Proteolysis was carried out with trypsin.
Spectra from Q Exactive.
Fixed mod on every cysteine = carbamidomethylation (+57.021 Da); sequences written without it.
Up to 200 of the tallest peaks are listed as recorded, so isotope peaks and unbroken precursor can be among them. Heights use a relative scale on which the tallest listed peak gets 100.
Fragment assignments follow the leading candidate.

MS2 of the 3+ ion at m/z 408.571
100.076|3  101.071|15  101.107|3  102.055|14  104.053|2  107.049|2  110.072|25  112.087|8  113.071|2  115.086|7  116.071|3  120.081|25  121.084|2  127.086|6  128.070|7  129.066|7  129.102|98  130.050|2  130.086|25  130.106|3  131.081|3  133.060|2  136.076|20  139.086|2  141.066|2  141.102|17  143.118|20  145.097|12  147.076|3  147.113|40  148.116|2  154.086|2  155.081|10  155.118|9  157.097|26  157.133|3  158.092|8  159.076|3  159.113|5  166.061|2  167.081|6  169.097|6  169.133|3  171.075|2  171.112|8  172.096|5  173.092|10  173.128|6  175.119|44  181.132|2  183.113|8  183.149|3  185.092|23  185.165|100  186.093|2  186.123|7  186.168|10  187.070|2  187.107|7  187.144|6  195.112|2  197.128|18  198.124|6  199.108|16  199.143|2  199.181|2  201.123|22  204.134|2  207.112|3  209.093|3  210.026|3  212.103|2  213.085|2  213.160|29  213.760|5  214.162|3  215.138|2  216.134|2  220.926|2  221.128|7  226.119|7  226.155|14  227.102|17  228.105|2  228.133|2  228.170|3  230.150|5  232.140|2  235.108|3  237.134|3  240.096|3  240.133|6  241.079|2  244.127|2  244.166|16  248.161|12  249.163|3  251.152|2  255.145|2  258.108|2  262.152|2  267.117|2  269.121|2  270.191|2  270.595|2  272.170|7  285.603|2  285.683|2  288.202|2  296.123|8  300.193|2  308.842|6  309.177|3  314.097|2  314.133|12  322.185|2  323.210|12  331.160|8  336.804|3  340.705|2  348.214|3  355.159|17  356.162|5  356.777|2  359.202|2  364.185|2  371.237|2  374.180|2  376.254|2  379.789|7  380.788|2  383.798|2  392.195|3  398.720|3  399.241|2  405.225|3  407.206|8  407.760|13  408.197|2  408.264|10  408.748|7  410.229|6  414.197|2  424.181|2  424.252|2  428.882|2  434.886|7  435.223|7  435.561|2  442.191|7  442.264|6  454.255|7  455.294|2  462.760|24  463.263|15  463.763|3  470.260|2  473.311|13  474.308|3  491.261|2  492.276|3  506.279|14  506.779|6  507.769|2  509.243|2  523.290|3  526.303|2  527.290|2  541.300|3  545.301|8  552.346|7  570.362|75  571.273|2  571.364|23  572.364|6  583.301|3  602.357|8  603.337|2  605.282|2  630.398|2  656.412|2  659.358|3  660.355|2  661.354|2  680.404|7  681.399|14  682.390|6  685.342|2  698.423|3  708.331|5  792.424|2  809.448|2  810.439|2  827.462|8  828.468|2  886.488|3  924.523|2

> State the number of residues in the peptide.
The peptide has 11 residues.

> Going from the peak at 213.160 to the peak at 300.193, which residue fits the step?
With a residue mass of 87.032, serine (S) matches the gap of 87.033.

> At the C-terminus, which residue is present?
Lysine, symbol K.

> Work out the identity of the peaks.
ion	m/z
y(1)	147.113
y(2)	248.161
y(3)	376.254
y(4)	473.311
y(5)	570.362
y(5)++	285.683
y(6)	698.423
y(7)	827.462
y(8)	924.523
y(8)++	462.760
y(8)+++	308.842
y(9)++	506.279
b(2)	213.160
b(3)	300.193
y(1)-H2O	129.102
y(1)-NH3	130.086
y(2)-H2O	230.150
y(2)-NH3++	116.071
y(4)-H2O	455.294
y(5)-H2O	552.346
y(6)-H2O	680.404
y(6)-NH3	681.399
y(6)-H2O++	340.705
y(7)-H2O	809.448
y(7)-NH3	810.439
y(7)-H2O++	405.225
a(2)	185.165
SPE-H2O internal	296.123
SPE internal	314.133
PPK internal	323.210
PEQ internal	355.159
SPEQ internal	442.191
imm Q	101.071
imm K	101.107
imm E	102.055
y(1)-H2O 13C	130.106
y(1) 13C	148.116
a(2) 13C	186.168
b(2) 13C	214.162
y(2) 13C	249.163
y(8)+++ 13C	309.177
PEQ internal 13C	356.162
y(8)++ 13C	463.263
y(8)++ 13C2	463.763
y(9)++ 13C	506.779
y(5) 13C	571.364
y(5) 13C2	572.364
y(7) 13C	828.468

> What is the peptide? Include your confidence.
1. LVSPEQPPKTK (secure, 99%)